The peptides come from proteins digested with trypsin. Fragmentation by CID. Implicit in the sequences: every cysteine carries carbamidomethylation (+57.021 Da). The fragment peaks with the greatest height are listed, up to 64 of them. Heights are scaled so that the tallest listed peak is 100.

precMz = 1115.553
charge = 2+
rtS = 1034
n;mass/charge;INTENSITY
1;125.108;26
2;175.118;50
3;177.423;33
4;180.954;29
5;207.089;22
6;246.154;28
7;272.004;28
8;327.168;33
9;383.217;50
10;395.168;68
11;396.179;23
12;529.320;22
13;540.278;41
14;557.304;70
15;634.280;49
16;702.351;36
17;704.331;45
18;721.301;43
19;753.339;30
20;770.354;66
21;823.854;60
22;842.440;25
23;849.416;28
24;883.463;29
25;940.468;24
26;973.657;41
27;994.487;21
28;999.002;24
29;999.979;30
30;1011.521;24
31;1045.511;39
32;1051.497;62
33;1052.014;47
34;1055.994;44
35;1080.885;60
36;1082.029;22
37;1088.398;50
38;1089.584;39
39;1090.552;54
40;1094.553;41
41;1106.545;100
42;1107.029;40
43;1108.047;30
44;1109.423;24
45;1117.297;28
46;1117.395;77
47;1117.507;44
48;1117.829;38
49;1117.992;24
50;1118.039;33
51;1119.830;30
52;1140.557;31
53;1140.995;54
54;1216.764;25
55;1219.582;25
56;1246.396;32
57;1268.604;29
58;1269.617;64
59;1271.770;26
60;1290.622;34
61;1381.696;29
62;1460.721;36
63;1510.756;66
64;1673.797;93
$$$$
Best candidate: KSQNVYELQEAGIGGICHAR (prob. 99%)
Modified residues: only the fixed ones | Cleavages seen: 13 of 19 | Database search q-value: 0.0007
Ions assigned: 175.118 is y1, 246.154 is y2, 383.217 is y3, 883.463 is y8, 940.468 is y9, 1011.521 is y10, 1140.557 is y11, 1268.604 is y12, 1381.696 is y13, 1510.756 is y14, 1673.797 is y15, 1051.497 is y19 2+, 557.304 is b5, 849.416 is b7, 1090.552 is b9, 1219.582 is b10, 1290.622 is b11, 1460.721 is b13, 753.339 is y7-NH3, 994.487 is y10-NH3, 999.002 is y18-H2O 2+, 327.168 is b3-NH3, 540.278 is b5-NH3, 702.351 is b6-H2O, 1106.545 is p-H2O 2+, 1107.029 is p-NH3 2+